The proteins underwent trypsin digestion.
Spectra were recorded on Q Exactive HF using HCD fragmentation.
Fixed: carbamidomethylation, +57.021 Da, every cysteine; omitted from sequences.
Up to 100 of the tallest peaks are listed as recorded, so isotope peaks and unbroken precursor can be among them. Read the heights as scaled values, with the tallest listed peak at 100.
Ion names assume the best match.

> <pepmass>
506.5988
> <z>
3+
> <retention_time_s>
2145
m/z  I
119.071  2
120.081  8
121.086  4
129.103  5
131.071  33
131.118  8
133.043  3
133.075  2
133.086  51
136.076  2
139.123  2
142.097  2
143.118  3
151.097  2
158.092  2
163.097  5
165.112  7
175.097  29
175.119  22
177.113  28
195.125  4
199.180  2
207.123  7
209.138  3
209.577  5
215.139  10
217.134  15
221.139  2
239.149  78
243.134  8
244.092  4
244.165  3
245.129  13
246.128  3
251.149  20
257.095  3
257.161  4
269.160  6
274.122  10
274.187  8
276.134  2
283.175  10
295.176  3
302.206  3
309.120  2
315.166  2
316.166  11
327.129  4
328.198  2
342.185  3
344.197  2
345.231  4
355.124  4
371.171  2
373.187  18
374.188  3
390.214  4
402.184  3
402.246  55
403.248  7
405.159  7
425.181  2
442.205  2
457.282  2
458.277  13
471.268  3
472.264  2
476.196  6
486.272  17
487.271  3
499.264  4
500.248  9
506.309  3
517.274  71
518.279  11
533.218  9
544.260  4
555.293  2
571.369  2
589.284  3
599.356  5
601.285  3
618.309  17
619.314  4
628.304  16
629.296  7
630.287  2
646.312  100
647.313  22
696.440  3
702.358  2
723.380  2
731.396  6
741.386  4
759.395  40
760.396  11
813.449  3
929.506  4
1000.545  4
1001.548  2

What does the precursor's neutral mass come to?
1516.775 Da = 3 × (m/z − 1.00728).

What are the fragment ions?
175.12 y1 +R, 274.19 y2 +V, 402.25 y4 +GA, 517.27 y5 +N(deam), 929.51 y9, 1000.55 y10 +A, 274.12 b2 +IC, 371.17 b3 +P, 589.28 b5 +FA, 646.31 b6 +G, 759.40 b7 +I, 158.09 y1-NH3, 257.16 y2-NH3, 328.20 y3-NH3, 500.25 y5-NH3, 628.30 y6-H2O, 629.30 y6-NH3, 741.39 b7-H2O, 246.13 a2, 618.31 a6, 731.40 a7, 244.09 internal N(deam)GA, 276.13 internal FAG, 316.17 internal PFA, 373.19 internal PFAG, 405.16 internal CPF, 476.20 internal CPFA, 486.27 internal PFAGI, 599.36 internal PFAGIL, 120.08 immonium F, 133.04 immonium C(cam), 374.19 internal PFAG iso1, 403.25 y4 iso1, 487.27 internal PFAGI iso1, 518.28 y5 iso1, 619.31 a6 iso1, 647.31 b6 iso1, 760.40 b7 iso1, 1001.55 y10 iso1

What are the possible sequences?
- ICPFAGILEN(deam)GAVR [99%]